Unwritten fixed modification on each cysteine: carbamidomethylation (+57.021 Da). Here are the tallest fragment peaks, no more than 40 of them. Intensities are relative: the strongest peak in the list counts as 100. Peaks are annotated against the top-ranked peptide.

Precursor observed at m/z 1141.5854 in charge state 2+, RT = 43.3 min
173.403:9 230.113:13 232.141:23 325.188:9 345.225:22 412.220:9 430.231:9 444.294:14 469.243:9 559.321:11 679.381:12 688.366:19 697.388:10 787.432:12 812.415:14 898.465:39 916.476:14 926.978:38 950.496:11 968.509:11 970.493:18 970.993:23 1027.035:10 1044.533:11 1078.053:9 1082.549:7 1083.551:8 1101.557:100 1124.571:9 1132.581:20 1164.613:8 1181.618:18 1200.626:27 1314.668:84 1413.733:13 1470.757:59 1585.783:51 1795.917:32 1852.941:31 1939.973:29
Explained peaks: y2 +GR 232.141, y3 +L 345.225, y4 +V 444.294, y5 +D 559.321, y6 +E 688.366, y7 +V 787.432, y8 +E 916.476, y9 +Q 1044.533, y10 +G 1101.557, y11 +V 1200.626, y12 +N 1314.668, y13 +V 1413.733, y14 +G 1470.757, y15 +D 1585.783, y17 +PI 1795.917, y17++ 898.465, y18 +G 1852.941, y18++ 926.978, y19 +S 1939.973, y19++ 970.493, y20++ +L 1027.035, b3 +GAT 230.113, b5 +LS 430.231, b8 +GPI 697.388, b9 +D 812.415, b11 +GV 968.509, b12 +N 1082.549, b13 +V 1181.618, y10-H2O 1083.551, b4-H2O 325.188, b5-H2O 412.220, b6-H2O 469.243, b8-H2O 679.381, b11-H2O 950.496, prec-H2O++ 1132.581, y19++ M+1 970.993
Proposed peptide: GATLSGPIDGVNVGQEVEDVLGR
Estimated confidence: confident
Formula: C96H160N28O36
Monoisotopic mass: 2281.1550 Da
Precursor error: +0.5 ppm
From protein: Glucose-6-phosphate isomerase (pgi, A0A0D8FXW8)
Protein's organism: Ferrimicrobium acidiphilum
Observed mass: 2281.156 Da

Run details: The sample is from Ferrimicrobium acidiphilum DSM 19497. Experimental condition: run type: fraction series; strain: DSM 19497; material: cells; fraction: basic reverse phase fraction 09. The digesting enzyme was trypsin. Which instrument and fragmentation? Orbitrap Fusion and HCD.